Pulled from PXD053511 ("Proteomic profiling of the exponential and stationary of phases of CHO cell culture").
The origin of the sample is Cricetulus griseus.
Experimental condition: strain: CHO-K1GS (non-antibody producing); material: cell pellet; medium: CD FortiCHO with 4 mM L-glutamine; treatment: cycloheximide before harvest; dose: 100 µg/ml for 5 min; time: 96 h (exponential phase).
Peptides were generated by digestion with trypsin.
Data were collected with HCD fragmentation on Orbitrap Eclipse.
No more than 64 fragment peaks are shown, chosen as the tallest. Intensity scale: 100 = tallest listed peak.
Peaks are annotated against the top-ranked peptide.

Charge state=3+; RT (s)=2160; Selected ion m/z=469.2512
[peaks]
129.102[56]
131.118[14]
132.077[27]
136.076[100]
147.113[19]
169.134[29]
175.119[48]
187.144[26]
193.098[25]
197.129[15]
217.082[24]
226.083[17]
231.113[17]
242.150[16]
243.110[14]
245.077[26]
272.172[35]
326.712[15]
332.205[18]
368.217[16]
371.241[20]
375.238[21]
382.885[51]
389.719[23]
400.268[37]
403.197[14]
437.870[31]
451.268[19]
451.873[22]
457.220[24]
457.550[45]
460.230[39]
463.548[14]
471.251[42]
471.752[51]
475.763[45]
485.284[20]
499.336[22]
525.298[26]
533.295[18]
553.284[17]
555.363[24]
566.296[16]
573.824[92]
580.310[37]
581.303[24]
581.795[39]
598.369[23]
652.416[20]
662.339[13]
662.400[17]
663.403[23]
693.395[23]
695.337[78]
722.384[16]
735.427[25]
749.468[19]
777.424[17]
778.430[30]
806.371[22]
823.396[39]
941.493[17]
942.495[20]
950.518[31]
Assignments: 175.119 [y1]; 368.217 [y6(2+)]; 371.241 [y3]; 382.885 [y10(3+)]; 475.763 [y8(2+)]; 485.284 [y4]; 525.298 [y9(2+)]; 573.824 [y10(2+)]; 598.369 [y5]; 735.427 [y6]; 950.518 [y8]
Proposed sequence: AGMPVSQHLNPVR
Match probability: 99%
PTMs: none | Molecular formula: C60H100N20O17S | Mass error: +1.5 ppm | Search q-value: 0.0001 | Protein: 2-hydroxyacyl-CoA lyase 2 (Ilvbl, A0A061I2U9) | Neutral mass: 1404.732 Da